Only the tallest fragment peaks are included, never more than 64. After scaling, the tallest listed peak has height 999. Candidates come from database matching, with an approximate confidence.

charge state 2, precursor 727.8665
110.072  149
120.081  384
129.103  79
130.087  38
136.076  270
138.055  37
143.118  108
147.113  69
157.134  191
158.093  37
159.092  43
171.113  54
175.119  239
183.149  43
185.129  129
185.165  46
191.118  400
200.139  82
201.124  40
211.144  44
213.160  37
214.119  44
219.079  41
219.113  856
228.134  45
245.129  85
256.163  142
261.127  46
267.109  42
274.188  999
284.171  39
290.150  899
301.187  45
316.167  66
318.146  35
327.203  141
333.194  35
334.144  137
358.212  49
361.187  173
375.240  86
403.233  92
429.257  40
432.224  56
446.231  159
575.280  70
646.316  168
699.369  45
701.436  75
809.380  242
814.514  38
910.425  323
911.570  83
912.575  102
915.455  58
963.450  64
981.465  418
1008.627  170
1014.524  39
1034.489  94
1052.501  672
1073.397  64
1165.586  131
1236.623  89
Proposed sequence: AFAIAATYAEGDVR
Posterior probability: 0.99
Alternative assignments: none
Molecular formula: C65H99N17O21
Theoretical neutral mass: 1453.7201 Da
Error: -1.2 ppm
Matched intensity: 71%
Cleavages seen: 10 of 13
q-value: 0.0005
Measured neutral mass: 1453.718 Da
Ions assigned: y2 274.188; b3 290.150; b2 219.113; y10 1052.501; y9 981.465; a2 191.118; imm(F) 120.081; y8 910.425; imm(Y) 136.076; y7 809.380; y1 175.119; internal-AI-CO 157.134; y6 646.316; internal-AIAA 327.203; y11 1165.586; internal-AI 185.129; y10-H2O 1034.489; b4 403.233; y12 1236.623; a4 375.240; y5 575.280; y9-H2O 963.450; y1-NH3 158.093

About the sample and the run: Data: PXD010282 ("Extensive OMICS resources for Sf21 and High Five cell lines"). The study's record names Spodoptera frugiperda and Trichoplusia ni. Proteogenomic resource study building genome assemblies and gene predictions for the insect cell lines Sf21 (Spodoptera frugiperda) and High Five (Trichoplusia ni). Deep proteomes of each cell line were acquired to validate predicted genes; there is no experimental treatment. Sample details: strain: Sf21; material: cells; extract: tryptic peptides, high pH reversed-phase prefractionated; method: MaxQuant Andromeda peak list, HCD FTMS. Protease for the digest: trypsin. Processing: isotope clusters collapsed and converted to charge 1; other peaks left as measured.